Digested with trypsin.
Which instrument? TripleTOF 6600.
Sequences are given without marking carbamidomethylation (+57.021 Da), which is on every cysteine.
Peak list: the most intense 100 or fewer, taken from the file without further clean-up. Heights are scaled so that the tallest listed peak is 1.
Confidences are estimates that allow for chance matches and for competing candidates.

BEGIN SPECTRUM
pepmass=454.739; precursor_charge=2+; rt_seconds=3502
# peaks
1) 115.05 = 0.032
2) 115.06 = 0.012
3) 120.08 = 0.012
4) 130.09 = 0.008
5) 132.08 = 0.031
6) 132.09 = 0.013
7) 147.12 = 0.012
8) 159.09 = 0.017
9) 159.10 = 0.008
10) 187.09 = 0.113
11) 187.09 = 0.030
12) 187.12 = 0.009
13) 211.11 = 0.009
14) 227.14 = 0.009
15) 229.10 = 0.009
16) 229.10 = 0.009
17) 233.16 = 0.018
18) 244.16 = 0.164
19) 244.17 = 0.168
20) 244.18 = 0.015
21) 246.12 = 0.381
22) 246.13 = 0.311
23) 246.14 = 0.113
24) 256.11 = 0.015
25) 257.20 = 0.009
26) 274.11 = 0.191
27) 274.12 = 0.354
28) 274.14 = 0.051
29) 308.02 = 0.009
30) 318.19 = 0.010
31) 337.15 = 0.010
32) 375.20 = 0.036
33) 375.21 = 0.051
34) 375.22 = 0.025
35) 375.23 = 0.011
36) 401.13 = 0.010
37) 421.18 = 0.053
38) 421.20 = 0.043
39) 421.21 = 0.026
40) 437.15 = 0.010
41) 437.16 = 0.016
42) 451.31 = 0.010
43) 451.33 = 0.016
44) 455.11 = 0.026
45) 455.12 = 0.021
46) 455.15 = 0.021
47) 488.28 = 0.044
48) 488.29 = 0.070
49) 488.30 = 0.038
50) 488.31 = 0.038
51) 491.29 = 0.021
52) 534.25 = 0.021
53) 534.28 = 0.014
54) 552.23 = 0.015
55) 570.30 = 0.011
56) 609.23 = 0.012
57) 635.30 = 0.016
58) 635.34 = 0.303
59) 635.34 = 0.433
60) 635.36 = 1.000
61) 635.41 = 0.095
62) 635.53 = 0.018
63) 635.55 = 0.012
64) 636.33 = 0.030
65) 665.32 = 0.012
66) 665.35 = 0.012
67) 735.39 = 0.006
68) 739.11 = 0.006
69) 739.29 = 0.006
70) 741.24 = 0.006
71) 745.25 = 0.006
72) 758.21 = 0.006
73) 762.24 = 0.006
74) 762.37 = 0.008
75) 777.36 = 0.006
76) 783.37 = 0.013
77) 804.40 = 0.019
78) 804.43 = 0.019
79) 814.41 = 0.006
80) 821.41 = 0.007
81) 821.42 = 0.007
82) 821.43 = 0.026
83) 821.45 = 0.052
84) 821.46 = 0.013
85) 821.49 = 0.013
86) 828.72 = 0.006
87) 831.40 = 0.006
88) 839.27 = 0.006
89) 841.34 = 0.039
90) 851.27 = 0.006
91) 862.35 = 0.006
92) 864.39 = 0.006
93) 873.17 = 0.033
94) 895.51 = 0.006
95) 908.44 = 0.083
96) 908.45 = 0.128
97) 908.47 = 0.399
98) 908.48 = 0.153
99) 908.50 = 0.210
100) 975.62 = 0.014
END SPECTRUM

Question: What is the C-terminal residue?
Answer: Lysine [K].

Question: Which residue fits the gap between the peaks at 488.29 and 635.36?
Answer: For a gap of 147.07, the match is phenylalanine (F), with residue mass 147.07.

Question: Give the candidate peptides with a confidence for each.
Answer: SWFLMPK (prob. 0.95)

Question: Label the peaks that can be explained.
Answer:
635.36	y5
908.47	precursor
246.12	a2
274.12	b2
244.16	y2
488.29	y4
421.18	b3
375.21	y3
821.43	y6
804.40	y6-NH3
159.09	imm(W)
256.11	b2-H2O
534.28	b4
120.08	imm(F)
665.32	b5
318.19	y5^2+
227.14	y2-NH3
130.09	y1-NH3
762.37	b6

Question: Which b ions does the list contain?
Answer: b2, b3, b4, b5 and b6.

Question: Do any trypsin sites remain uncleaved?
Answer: No site was missed.